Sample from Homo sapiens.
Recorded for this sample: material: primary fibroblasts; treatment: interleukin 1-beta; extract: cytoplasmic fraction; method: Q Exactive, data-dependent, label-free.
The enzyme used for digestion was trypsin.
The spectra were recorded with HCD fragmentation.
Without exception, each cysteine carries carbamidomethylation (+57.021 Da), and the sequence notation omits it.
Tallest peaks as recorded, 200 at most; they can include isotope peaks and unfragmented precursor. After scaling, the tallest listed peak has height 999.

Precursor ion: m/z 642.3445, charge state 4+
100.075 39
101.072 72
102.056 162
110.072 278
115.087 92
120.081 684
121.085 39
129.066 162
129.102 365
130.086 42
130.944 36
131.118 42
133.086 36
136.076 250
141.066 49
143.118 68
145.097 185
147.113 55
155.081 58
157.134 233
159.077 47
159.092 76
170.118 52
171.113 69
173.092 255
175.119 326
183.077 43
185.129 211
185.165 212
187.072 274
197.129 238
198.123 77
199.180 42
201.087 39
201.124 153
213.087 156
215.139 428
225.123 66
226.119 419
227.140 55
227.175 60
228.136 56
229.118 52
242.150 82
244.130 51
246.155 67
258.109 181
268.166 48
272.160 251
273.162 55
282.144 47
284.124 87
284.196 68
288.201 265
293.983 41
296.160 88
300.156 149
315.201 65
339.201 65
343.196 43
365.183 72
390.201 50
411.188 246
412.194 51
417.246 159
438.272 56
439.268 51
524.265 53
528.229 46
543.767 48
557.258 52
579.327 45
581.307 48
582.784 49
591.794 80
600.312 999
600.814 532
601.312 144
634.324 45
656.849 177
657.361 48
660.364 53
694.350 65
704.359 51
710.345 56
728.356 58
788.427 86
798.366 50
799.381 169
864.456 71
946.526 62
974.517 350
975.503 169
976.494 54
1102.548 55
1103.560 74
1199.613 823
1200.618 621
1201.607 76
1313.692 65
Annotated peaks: y1 = 175.119; y2 = 288.201; y3 = 417.246; y5 = 660.364; y6 = 788.427; y7 = 974.517; y8 = 1102.548; y9 = 1199.613; y9^2+ = 600.312; y10^2+ = 656.849; b7 = 728.356; b8 = 799.381; y9-NH3^2+ = 591.794; b2-H2O = 225.123; b3-H2O = 296.160; b4-H2O = 411.188; b5-H2O = 524.265; b7-H2O = 710.345; a1 = 102.056; a2 = 215.139; internal ATA-H2O = 226.119; internal ATA = 244.130; internal GEA = 258.109; internal TAV = 272.160; internal AVI = 284.196; internal IAD = 300.156; internal IPQ = 339.201; internal ATAV = 343.196; internal VIPQ = 438.272; imm(Q) = 101.072; imm(W) = 159.092; internal TAV 13C = 273.162; b4-H2O 13C = 412.194; y9^2+ 13C = 600.814; y9^2+ 13C2 = 601.312; y8 13C = 1103.560; y9 13C = 1200.618
Likeliest peptide: EIADLGEALATAVIPQWQKDELR, almost certain, 99%
PTMs: none; Molecular formula: C114H184N30O37; Calculated monoisotopic mass: 2565.3439 Da; Explained intensity: 54%; From protein: Alanine--tRNA ligase, cytoplasmic (AARS1, P49588); Residues whose order the peaks leave open: E1-E7, L9-V13, K19-D20